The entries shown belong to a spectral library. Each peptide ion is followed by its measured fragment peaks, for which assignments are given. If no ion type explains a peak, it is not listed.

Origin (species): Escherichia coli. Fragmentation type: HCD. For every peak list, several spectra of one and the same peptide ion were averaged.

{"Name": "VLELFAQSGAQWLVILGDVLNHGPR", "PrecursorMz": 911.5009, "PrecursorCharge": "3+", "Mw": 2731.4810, "peakList": [[200.104,841,"internal AQ"],[233.166,927,"internal LF-CO"],[261.161,1222,"internal LF"],[272.173,878,"y2"],[329.194,2062,"y3"],[342.205,7480,"b3"],[356.220,1680,"internal LEL"],[372.193,1057,"internal ELF-H2O"],[390.204,1247,"internal ELF"],[455.287,1698,"b4"],[466.254,1274,"y4"],[503.288,769,"internal LELF"],[580.297,1573,"y5"],[693.382,1328,"y6"],[792.451,2510,"y7"],[907.477,1717,"y8"],[923.015,1346,"y17++"],[964.500,9999,"y9"],[966.524,3444,"y18++"],[1021.556,878,"y19-H2O++"],[1022.050,1725,"y19-NH3++"],[1030.552,1797,"y19++"],[1066.080,2885,"y20++"],[1077.585,7529,"y10"],[1139.619,2358,"y21++"],[1190.670,8124,"y11"],[1196.160,867,"y22++"],[1289.740,6039,"y12"],[1402.825,3501,"y13"],[1588.904,2385,"y14"]]}
Reliability: confident

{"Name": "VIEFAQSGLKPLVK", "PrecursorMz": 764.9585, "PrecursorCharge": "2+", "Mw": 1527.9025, "peakList": [[120.081,4494,"immonium F"],[129.102,8163,"y1-H2O"],[130.086,2697,"y1-NH3"],[147.113,6210,"y1"],[185.165,9999,"a2"],[213.160,9140,"b2"],[246.181,1691,"y2"],[310.213,1033,"internal PLV"],[342.203,4304,"b3"],[386.202,1266,"internal QSGL"],[456.318,5864,"y4"],[489.274,1014,"b4"],[576.835,3942,"b11-H2O++"],[584.414,1077,"y5"],[594.363,1468,"y11++"],[650.372,1022,"y12-NH3++"],[658.881,1817,"y12++"],[754.521,1554,"y7"],[841.555,2966,"y8"],[952.590,1135,"y9-NH3"],[969.613,1612,"y9"],[1040.650,2614,"y10"],[1187.705,1579,"y11"],[1316.757,1969,"y12"]]}
Reliability: confident

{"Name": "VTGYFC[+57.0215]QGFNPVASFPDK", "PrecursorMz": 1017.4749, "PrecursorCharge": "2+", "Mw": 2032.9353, "peakList": [[147.113,1955,"y1"],[173.128,1418,"a2"],[183.113,1145,"b2-H2O"],[201.123,2247,"b2"],[213.087,1241,"internal PD"],[240.134,3496,"b3-H2O"],[258.145,1057,"b3"],[262.140,1771,"y2"],[289.096,1520,"internal C[+57.0215]Q"],[308.106,1103,"internal FC[+57.0215]"],[322.140,2298,"internal TGY"],[341.182,1084,"y3-H2O"],[359.193,9999,"y3"],[393.214,2927,"a4"],[421.209,845,"b4"],[469.205,978,"internal TGYF"],[506.262,3105,"y4"],[593.293,3061,"y5"],[664.330,3425,"y6"],[860.453,4616,"y8"],[974.495,1976,"y9"],[1121.564,897,"y10"],[1178.583,4194,"y11"],[1289.618,1193,"y12-NH3"],[1306.644,1356,"y12"],[1466.671,2412,"y13"],[1613.739,1487,"y14"]]}
Reliability: confident

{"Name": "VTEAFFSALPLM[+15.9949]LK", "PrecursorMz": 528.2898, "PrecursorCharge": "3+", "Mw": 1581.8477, "peakList": [[120.081,4257,"immonium F"],[129.102,917,"y1-H2O"],[130.086,294,"y1-NH3"],[147.113,580,"y1"],[173.128,1019,"a2"],[201.087,470,"internal EA"],[201.123,1206,"b2"],[219.113,312,"internal AF"],[231.097,550,"internal TE"],[277.189,532,"y5-CH4SO++"],[284.122,199,"internal TEA-H2O"],[302.134,1273,"internal TEA"],[309.187,3515,"y5++"],[312.154,428,"b3-H2O"],[343.233,806,"y3-CH4SO"],[358.178,2502,"internal PLM[+15.9949]"],[401.203,767,"b4"],[407.230,1182,"y3"],[456.319,468,"y4-CH4SO"],[520.320,829,"y4"],[530.255,532,"b5-H2O"],[548.272,859,"b5"],[553.370,5746,"y5-CH4SO"],[617.368,9999,"y5"],[730.451,842,"y6"],[737.491,307,"y7-CH4SO"],[764.360,735,"b7-H2O"],[801.492,566,"y7"],[835.390,430,"b8-H2O"],[888.519,673,"y8"]]}
Reliability: confident

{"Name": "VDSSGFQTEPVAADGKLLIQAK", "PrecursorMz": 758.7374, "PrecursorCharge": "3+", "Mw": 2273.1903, "peakList": [[101.071,1813,"immonium Q"],[102.055,1377,"immonium E"],[120.081,4718,"immonium F"],[129.102,3052,"y1-H2O"],[130.086,1077,"y1-NH3"],[147.113,2007,"y1"],[169.134,1388,"internal PV-CO"],[171.113,904,"internal VA"],[175.072,950,"internal SS"],[187.108,3176,"a2"],[197.128,1142,"internal PV"],[203.066,928,"internal DS"],[212.103,935,"internal QT-H2O"],[215.103,7092,"b2"],[216.103,1191,"b2 13C"],[218.150,1838,"y2"],[230.114,1008,"internal QT"],[268.166,959,"internal PVA"],[276.134,1412,"internal FQ"],[284.125,1119,"b3-H2O"],[292.130,823,"internal SGF"],[302.135,1874,"b3"],[333.156,1011,"internal GFQ"],[346.209,1558,"y3"],[371.156,1248,"b4-H2O"],[435.792,1025,"y8++"],[454.229,812,"internal PVAAD"],[459.292,1348,"y4"],[564.343,1657,"y11++"],[572.377,1189,"y5"],[662.405,9999,"y13++"],[685.461,1434,"y6"],[717.918,1696,"y14-H2O++"],[726.925,2029,"y14++"],[727.425,2413,"y14++ 13C"],[777.451,5699,"y15++"],[832.470,1908,"y16-H2O++"],[832.968,4339,"y16-NH3++"],[841.479,3144,"y16++"],[870.578,2181,"y8"],[915.010,1919,"y17++"],[943.523,2556,"y18++"],[985.605,2576,"y9"],[987.036,1534,"y19++"],[1030.550,1993,"y20++"],[1056.643,2460,"y10"],[1088.064,1395,"y21++"],[1127.684,2837,"y11"],[1323.802,6771,"y13"]]}
Reliability: confident